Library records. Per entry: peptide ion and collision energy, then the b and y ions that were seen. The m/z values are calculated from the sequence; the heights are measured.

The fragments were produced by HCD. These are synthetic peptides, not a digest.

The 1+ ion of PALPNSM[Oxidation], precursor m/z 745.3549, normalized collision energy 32
1. Mz=166.05 intensity=2 ann=y1
2. Mz=169.10 intensity=13 ann=b2
3. Mz=253.09 intensity=17 ann=y2
4. Mz=282.18 intensity=9 ann=b3
5. Mz=367.13 intensity=6 ann=y3
6. Mz=379.23 intensity=3 ann=b4
7. Mz=464.18 intensity=100 ann=y4
8. Mz=493.28 intensity=3 ann=b5
9. Mz=577.27 intensity=14 ann=y5
10. Mz=580.31 intensity=3 ann=b6

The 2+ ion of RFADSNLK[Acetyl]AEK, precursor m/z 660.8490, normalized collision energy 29
1. Mz=147.11 intensity=68 ann=y1
2. Mz=276.16 intensity=49 ann=y2
3. Mz=347.19 intensity=84 ann=y3
4. Mz=375.21 intensity=7 ann=b3
5. Mz=487.76 intensity=46 ann=b8^2
6. Mz=490.24 intensity=100 ann=b4
7. Mz=517.30 intensity=33 ann=y4
8. Mz=523.27 intensity=24 ann=b9^2
9. Mz=577.27 intensity=2 ann=b5
10. Mz=587.80 intensity=5 ann=b10^2
11. Mz=630.38 intensity=8 ann=y5
12. Mz=691.32 intensity=29 ann=b6
13. Mz=744.43 intensity=2 ann=y6
14. Mz=804.40 intensity=67 ann=b7
15. Mz=831.46 intensity=70 ann=y7
16. Mz=974.51 intensity=100 ann=b8
17. Mz=1045.54 intensity=82 ann=b9
18. Mz=1164.59 intensity=14 ann=y10
19. Mz=1174.59 intensity=87 ann=b10

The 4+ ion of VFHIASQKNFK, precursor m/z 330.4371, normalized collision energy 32
1. Mz=147.11 intensity=100 ann=y1
2. Mz=294.18 intensity=56 ann=y2
3. Mz=358.20 intensity=13 ann=y9^3
4. Mz=376.21 intensity=25 ann=y6^2
5. Mz=384.20 intensity=34 ann=b3
6. Mz=392.21 intensity=7 ann=b7^2
7. Mz=407.22 intensity=18 ann=y10^3
8. Mz=408.22 intensity=79 ann=y3
9. Mz=411.73 intensity=26 ann=y7^2
10. Mz=468.27 intensity=11 ann=y8^2
11. Mz=536.32 intensity=50 ann=y4
12. Mz=664.38 intensity=9 ann=y5
13. Mz=751.41 intensity=37 ann=y6
14. Mz=822.45 intensity=37 ann=y7
15. Mz=935.53 intensity=7 ann=y8